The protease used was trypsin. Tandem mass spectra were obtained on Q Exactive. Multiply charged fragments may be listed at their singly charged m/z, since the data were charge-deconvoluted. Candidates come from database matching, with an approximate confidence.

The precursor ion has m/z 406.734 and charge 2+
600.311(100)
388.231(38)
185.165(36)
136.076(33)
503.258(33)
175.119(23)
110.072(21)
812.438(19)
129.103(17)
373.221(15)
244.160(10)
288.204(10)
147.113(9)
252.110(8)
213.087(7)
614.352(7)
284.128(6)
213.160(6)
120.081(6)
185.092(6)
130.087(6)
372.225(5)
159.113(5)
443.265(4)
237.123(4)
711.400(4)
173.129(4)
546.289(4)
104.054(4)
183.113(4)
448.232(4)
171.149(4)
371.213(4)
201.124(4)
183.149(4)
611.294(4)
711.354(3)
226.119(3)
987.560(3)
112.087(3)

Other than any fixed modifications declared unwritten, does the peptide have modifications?
No modification to report.

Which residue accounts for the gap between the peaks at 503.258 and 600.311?
For a gap of 97.053, the match is proline (P), with residue mass 97.053.

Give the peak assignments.
112.087: imm R-NH3
175.119: y1+
185.092: internal PD-CO
185.165: a2+
213.087: internal PD
213.160: b2+
388.231: y4+
503.258: y5+
600.311: y6+

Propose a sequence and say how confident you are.
1. VIPDAAAR, 0.98